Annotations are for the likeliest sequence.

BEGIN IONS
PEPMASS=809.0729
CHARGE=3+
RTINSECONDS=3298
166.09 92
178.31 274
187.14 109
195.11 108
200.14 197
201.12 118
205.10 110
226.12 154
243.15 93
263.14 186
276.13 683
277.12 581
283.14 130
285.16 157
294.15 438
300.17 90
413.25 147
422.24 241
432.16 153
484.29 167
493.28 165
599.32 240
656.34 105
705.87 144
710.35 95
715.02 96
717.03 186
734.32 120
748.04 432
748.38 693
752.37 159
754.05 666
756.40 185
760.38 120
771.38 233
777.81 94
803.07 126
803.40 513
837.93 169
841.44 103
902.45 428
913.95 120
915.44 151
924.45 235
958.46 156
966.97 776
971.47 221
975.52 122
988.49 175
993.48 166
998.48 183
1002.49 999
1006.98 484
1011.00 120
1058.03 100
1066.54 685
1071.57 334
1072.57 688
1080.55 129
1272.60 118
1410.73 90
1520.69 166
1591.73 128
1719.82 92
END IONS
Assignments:
166.09,y(1) +F
294.15,y(2) +Q
422.24,y(3) +K
493.28,y(4) +A
913.95,y(15)^2+
971.47,y(16)^2+ +D
1006.98,y(17)^2+ +A
752.37,y(19)^3+ +NK
771.38,y(20)^3+ +G
285.16,b(3) +IGN
413.25,b(4) +K
484.29,b(5) +A
599.32,b(6) +D
841.44,b(8) +LE
656.34,b(12)^2+
1410.73,b(13) +V
705.87,b(13)^2+
756.40,b(14)^2+ +T
837.93,b(15)^2+ +Y
902.45,b(16)^2+ +E
966.97,b(17)^2+ +E
1002.49,b(18)^2+ +A
1066.54,b(19)^2+ +K
276.13,y(2)-H2O
277.12,y(2)-NH3
998.48,y(17)-NH3^2+
958.46,b(17)-NH3^2+
993.48,b(18)-H2O^2+
1058.03,b(19)-NH3^2+
803.07,prec-H2O^3+
803.40,prec-NH3^3+
200.14,int. KA
201.12,int. VT
243.15,int. NK
300.17,int. GNK
Peptide matches:
  IGNKADLEAQRDVTYEEAKQF - almost certain
Modifications: none
Calculated monoisotopic mass: 2424.1921 Da
Intensity explained: 61%
Bond coverage: 16 of 20
Species: Homo sapiens
Measured neutral mass: 2424.197 Da
Order taken from the database: L7-E8, A9-D12

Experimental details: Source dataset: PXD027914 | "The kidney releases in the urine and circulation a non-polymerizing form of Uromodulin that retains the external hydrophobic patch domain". The biological material was derived from Homo sapiens. Sample conditions: method: Orbitrap Fusion Lumos, chymotrypsin digest, EThcD. Protein cleavage by chymotrypsin. Fragmentation used: HCD.